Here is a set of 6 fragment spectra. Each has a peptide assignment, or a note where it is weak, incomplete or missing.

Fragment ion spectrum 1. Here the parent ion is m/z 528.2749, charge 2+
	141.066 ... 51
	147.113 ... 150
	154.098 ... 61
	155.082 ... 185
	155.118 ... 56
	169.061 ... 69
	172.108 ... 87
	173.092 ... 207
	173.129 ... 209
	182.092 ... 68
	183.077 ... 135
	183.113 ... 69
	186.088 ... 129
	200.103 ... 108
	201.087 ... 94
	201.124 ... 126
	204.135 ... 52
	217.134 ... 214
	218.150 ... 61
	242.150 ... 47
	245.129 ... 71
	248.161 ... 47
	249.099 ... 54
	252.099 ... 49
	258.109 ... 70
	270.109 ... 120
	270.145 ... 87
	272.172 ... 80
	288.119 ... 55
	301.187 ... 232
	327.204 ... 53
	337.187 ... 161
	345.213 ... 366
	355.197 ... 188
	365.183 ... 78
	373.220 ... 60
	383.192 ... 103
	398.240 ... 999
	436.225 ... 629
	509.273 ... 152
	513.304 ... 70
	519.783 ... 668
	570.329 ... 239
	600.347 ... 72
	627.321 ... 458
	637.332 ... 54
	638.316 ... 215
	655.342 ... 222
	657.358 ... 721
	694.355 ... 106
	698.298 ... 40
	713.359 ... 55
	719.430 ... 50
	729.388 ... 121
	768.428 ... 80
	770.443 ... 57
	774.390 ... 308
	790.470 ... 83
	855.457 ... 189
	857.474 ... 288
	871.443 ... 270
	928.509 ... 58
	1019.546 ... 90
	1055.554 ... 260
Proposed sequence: EASLQEPPGK 90%
Modifications: none
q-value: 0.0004
Protein: Microtubule-associated protein tau (Mapt, P10637)
Fragment ions:
	141.066 ... 51 ?
	147.113 ... 150 y1+
	154.098 ... 61 ?
	155.082 ... 185 ?
	155.118 ... 56 ?
	169.061 ... 69 ?
	172.108 ... 87 ?
	173.092 ... 207 a2+
	173.129 ... 209 ?
	182.092 ... 68 ?
	183.077 ... 135 b2-H2O+
	183.113 ... 69 ?
	186.088 ... 129 ?
	200.103 ... 108 ?
	201.087 ... 94 b2+
	201.124 ... 126 ?
	204.135 ... 52 y2+
	217.134 ... 214 ?
	218.150 ... 61 ?
	242.150 ... 47 ?
	245.129 ... 71 ?
	248.161 ... 47 ?
	249.099 ... 54 ?
	252.099 ... 49 ?
	258.109 ... 70 ?
	270.109 ... 120 b3-H2O+
	270.145 ... 87 ?
	272.172 ... 80 ?
	288.119 ... 55 b3+
	301.187 ... 232 y3+
	327.204 ... 53 ?
	337.187 ... 161 ?
	345.213 ... 366 ?
	355.197 ... 188 ?
	365.183 ... 78 ?
	373.220 ... 60 ?
	383.192 ... 103 b4-H2O+
	398.240 ... 999 y4+
	436.225 ... 629 ?
	509.273 ... 152 y5-H2O+
	513.304 ... 70 ?
	519.783 ... 668 ?
	570.329 ... 239 ?
	600.347 ... 72 ?
	627.321 ... 458 ?
	637.332 ... 54 y6-H2O+
	638.316 ... 215 y6-NH3+
	655.342 ... 222 y6+
	657.358 ... 721 ?
	694.355 ... 106 ?
	698.298 ... 40 ?
	713.359 ... 55 ?
	719.430 ... 50 ?
	729.388 ... 121 ?
	768.428 ... 80 y7+
	770.443 ... 57 ?
	774.390 ... 308 ?
	790.470 ... 83 ?
	855.457 ... 189 y8+
	857.474 ... 288 ?
	871.443 ... 270 ?
	928.509 ... 58 ?
	1019.546 ... 90 ?
	1055.554 ... 260 ?

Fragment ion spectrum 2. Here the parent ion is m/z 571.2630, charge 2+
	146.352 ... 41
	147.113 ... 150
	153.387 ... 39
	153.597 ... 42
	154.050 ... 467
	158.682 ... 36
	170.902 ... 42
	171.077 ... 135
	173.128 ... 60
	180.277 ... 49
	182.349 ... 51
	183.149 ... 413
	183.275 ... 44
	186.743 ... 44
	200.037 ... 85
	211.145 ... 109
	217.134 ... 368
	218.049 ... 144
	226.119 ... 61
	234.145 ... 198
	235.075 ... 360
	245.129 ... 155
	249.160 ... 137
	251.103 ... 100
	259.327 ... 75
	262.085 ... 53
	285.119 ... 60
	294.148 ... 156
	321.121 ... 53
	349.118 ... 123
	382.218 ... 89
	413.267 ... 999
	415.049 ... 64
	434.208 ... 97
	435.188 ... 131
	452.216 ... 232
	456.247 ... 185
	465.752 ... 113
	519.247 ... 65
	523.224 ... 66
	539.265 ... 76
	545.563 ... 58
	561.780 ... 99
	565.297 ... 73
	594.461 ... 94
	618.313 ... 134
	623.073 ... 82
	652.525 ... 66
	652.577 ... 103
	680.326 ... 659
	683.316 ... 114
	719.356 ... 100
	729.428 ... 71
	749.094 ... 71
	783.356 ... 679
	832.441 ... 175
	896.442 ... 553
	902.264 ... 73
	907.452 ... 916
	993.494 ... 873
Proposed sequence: SM(ox)NIDLW(diox)SK 90%
Modifications: oxidation on M2 and dioxidation on W7
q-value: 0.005
Protein: Leucine-rich PPR motif-containing protein, mitochondrial (Lrpprc, Q6PB66)
Fragment ions:
	146.352 ... 41 ?
	147.113 ... 150 y1+
	153.387 ... 39 ?
	153.597 ... 42 ?
	154.050 ... 467 ?
	158.682 ... 36 ?
	170.902 ... 42 ?
	171.077 ... 135 b2-CH4SO+
	173.128 ... 60 ?
	180.277 ... 49 ?
	182.349 ... 51 ?
	183.149 ... 413 ?
	183.275 ... 44 ?
	186.743 ... 44 ?
	200.037 ... 85 ?
	211.145 ... 109 ?
	217.134 ... 368 ?
	218.049 ... 144 ?
	226.119 ... 61 ?
	234.145 ... 198 y2+
	235.075 ... 360 b2+
	245.129 ... 155 ?
	249.160 ... 137 ?
	251.103 ... 100 ?
	259.327 ... 75 ?
	262.085 ... 53 ?
	285.119 ... 60 b3-CH4SO+
	294.148 ... 156 ?
	321.121 ... 53 a3+
	349.118 ... 123 b3+
	382.218 ... 89 ?
	413.267 ... 999 ?
	415.049 ... 64 ?
	434.208 ... 97 y3-H2O+
	435.188 ... 131 y3-NH3+
	452.216 ... 232 y3+
	456.247 ... 185 NIDL internal
	465.752 ... 113 ?
	519.247 ... 65 ?
	523.224 ... 66 ?
	539.265 ... 76 p-CH4SO++
	545.563 ... 58 ?
	561.780 ... 99 ?
	565.297 ... 73 y4+
	594.461 ... 94 ?
	618.313 ... 134 ?
	623.073 ... 82 ?
	652.525 ... 66 ?
	652.577 ... 103 ?
	680.326 ... 659 y5+
	683.316 ... 114 ?
	719.356 ... 100 ?
	729.428 ... 71 ?
	749.094 ... 71 ?
	783.356 ... 679 ?
	832.441 ... 175 ?
	896.442 ... 553 ?
	902.264 ... 73 ?
	907.452 ... 916 y7+
	993.494 ... 873 ?

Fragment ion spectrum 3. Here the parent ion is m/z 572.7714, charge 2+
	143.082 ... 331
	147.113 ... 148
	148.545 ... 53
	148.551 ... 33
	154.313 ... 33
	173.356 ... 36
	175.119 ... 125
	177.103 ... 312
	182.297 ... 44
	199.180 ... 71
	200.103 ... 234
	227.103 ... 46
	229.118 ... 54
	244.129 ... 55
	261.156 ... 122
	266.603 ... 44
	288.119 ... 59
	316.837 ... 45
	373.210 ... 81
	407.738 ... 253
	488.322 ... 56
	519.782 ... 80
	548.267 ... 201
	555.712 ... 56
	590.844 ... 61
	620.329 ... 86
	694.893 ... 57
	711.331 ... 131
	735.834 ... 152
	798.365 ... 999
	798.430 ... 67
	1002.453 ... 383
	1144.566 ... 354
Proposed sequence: AAGFSYTDANK 90%
Modifications: none
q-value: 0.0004
Protein: Cytochrome c, somatic (Cycs, P62897)
Specificity: one end was not made by the enzyme
Fragment ions:
	143.082 ... 331 b2+
	147.113 ... 148 y1+
	148.545 ... 53 ?
	148.551 ... 33 ?
	154.313 ... 33 ?
	173.356 ... 36 ?
	175.119 ... 125 ?
	177.103 ... 312 ?
	182.297 ... 44 ?
	199.180 ... 71 ?
	200.103 ... 234 b3+
	227.103 ... 46 ?
	229.118 ... 54 ?
	244.129 ... 55 y2-NH3+
	261.156 ... 122 y2+
	266.603 ... 44 ?
	288.119 ... 59 TDA internal
	316.837 ... 45 ?
	373.210 ... 81 ?
	407.738 ... 253 ?
	488.322 ... 56 ?
	519.782 ... 80 ?
	548.267 ... 201 y5+
	555.712 ... 56 ?
	590.844 ... 61 ?
	620.329 ... 86 ?
	694.893 ... 57 ?
	711.331 ... 131 y6+
	735.834 ... 152 ?
	798.365 ... 999 y7+
	798.430 ... 67 ?
	1002.453 ... 383 y9+
	1144.566 ... 354 ?

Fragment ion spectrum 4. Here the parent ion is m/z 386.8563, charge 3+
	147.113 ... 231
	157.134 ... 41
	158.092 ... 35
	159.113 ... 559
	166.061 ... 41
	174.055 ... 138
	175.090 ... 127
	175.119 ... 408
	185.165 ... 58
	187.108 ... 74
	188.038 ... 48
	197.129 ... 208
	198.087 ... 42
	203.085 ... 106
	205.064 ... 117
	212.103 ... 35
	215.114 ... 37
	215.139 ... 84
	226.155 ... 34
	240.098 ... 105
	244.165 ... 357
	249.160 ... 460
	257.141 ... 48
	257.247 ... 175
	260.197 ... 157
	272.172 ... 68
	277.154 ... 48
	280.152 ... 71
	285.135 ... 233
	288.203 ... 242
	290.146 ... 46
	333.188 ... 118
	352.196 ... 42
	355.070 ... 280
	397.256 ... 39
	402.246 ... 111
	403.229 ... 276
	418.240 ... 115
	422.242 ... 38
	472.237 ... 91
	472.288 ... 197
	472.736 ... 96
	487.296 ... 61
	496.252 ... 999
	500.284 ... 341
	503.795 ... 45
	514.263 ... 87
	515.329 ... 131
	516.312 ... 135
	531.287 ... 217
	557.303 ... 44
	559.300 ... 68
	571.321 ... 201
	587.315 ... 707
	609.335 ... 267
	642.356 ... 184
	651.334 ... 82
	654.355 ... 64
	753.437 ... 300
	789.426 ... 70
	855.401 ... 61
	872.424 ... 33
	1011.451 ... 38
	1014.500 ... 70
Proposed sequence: GSAAW(diox)QEHLK 40%
Fragment ions:
	147.113 ... 231 y1+
	157.134 ... 41 ?
	158.092 ... 35 ?
	159.113 ... 559 ?
	166.061 ... 41 ?
	174.055 ... 138 ?
	175.090 ... 127 ?
	175.119 ... 408 ?
	185.165 ... 58 ?
	187.108 ... 74 ?
	188.038 ... 48 ?
	197.129 ... 208 ?
	198.087 ... 42 b3-H2O+
	203.085 ... 106 ?
	205.064 ... 117 ?
	212.103 ... 35 ?
	215.114 ... 37 ?
	215.139 ... 84 ?
	226.155 ... 34 ?
	240.098 ... 105 ?
	244.165 ... 357 ?
	249.160 ... 460 ?
	257.141 ... 48 ?
	257.247 ... 175 ?
	260.197 ... 157 y2+
	272.172 ... 68 ?
	277.154 ... 48 ?
	280.152 ... 71 ?
	285.135 ... 233 ?
	288.203 ... 242 ?
	290.146 ... 46 ?
	333.188 ... 118 ?
	352.196 ... 42 ?
	355.070 ... 280 ?
	397.256 ... 39 y3+
	402.246 ... 111 ?
	403.229 ... 276 ?
	418.240 ... 115 ?
	422.242 ... 38 ?
	472.237 ... 91 y7++
	472.288 ... 197 ?
	472.736 ... 96 y7++ M+1
	487.296 ... 61 ?
	496.252 ... 999 ?
	500.284 ... 341 ?
	503.795 ... 45 ?
	514.263 ... 87 ?
	515.329 ... 131 ?
	516.312 ... 135 ?
	531.287 ... 217 ?
	557.303 ... 44 ?
	559.300 ... 68 ?
	571.321 ... 201 ?
	587.315 ... 707 ?
	609.335 ... 267 ?
	642.356 ... 184 ?
	651.334 ... 82 ?
	654.355 ... 64 y5+
	753.437 ... 300 ?
	789.426 ... 70 ?
	855.401 ... 61 y6-NH3+
	872.424 ... 33 y6+
	1011.451 ... 38 ?
	1014.500 ... 70 y8+

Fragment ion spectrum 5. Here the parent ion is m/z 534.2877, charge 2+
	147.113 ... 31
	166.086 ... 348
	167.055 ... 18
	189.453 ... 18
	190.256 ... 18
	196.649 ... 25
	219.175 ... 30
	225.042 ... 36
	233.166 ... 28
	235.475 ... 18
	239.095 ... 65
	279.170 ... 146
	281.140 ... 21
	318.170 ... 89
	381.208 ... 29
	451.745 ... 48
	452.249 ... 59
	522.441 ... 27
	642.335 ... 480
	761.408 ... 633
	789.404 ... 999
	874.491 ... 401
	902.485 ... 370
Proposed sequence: RPVSAMFIF 60%
Fragment ions:
	147.113 ... 31 ?
	166.086 ... 348 y1+
	167.055 ... 18 ?
	189.453 ... 18 ?
	190.256 ... 18 ?
	196.649 ... 25 ?
	219.175 ... 30 ?
	225.042 ... 36 ?
	233.166 ... 28 ?
	235.475 ... 18 ?
	239.095 ... 65 ?
	279.170 ... 146 y2+
	281.140 ... 21 ?
	318.170 ... 89 ?
	381.208 ... 29 ?
	451.745 ... 48 b8++
	452.249 ... 59 ?
	522.441 ... 27 ?
	642.335 ... 480 b6+
	761.408 ... 633 a7+
	789.404 ... 999 b7+
	874.491 ... 401 a8+
	902.485 ... 370 b8+

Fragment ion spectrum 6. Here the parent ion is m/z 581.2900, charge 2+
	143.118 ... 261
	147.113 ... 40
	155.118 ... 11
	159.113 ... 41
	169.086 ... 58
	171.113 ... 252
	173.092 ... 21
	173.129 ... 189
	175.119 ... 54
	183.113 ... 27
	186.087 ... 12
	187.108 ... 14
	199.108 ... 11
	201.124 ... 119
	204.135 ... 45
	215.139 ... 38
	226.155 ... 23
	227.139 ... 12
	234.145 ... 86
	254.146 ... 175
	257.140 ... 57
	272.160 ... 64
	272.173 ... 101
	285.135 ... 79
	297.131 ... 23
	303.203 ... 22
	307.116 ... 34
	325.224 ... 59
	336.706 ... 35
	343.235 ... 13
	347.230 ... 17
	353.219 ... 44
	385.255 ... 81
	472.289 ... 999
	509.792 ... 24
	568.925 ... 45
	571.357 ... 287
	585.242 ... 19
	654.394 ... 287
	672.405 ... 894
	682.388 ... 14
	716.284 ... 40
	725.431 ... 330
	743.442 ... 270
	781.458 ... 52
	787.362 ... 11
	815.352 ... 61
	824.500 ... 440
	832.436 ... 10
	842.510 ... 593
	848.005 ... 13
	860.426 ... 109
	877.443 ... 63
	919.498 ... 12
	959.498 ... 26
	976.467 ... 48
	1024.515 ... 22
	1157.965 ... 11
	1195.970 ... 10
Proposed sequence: HFGENMVISK 90%
Modifications: none
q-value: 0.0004
Protein: Myb-binding protein 1A (Mybbp1a, Q7TPV4)
Fragment ions:
	143.118 ... 261 ?
	147.113 ... 40 y1+
	155.118 ... 11 ?
	159.113 ... 41 ?
	169.086 ... 58 ?
	171.113 ... 252 ?
	173.092 ... 21 ?
	173.129 ... 189 ?
	175.119 ... 54 ?
	183.113 ... 27 ?
	186.087 ... 12 ?
	187.108 ... 14 ?
	199.108 ... 11 ?
	201.124 ... 119 ?
	204.135 ... 45 ?
	215.139 ... 38 ?
	226.155 ... 23 ?
	227.139 ... 12 ?
	234.145 ... 86 y2+
	254.146 ... 175 ?
	257.140 ... 57 a2+
	272.160 ... 64 ?
	272.173 ... 101 ?
	285.135 ... 79 b2+
	297.131 ... 23 ?
	303.203 ... 22 ?
	307.116 ... 34 ?
	325.224 ... 59 ?
	336.706 ... 35 ?
	343.235 ... 13 ?
	347.230 ... 17 y3+
	353.219 ... 44 ?
	385.255 ... 81 ?
	472.289 ... 999 ?
	509.792 ... 24 ?
	568.925 ... 45 ?
	571.357 ... 287 ?
	585.242 ... 19 b5+
	654.394 ... 287 ?
	672.405 ... 894 ?
	682.388 ... 14 ?
	716.284 ... 40 b6+
	725.431 ... 330 ?
	743.442 ... 270 ?
	781.458 ... 52 ?
	787.362 ... 11 ?
	815.352 ... 61 b7+
	824.500 ... 440 ?
	832.436 ... 10 ?
	842.510 ... 593 ?
	848.005 ... 13 ?
	860.426 ... 109 y8-NH3+
	877.443 ... 63 y8+
	919.498 ... 12 ?
	959.498 ... 26 ?
	976.467 ... 48 ?
	1024.515 ... 22 y9+
	1157.965 ... 11 ?
	1195.970 ... 10 ?

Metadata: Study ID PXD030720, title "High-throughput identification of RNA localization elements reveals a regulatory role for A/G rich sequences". Taxon: Mus musculus. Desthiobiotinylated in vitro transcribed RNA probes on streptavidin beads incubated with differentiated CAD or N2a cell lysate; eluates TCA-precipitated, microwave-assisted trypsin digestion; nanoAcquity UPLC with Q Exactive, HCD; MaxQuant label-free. Cleaved with trypsin. The mass spectrometer used for acquisition was Q Exactive HF. Peaks come from MaxQuant's processed lists, in which most multiply charged fragments are given as 1+.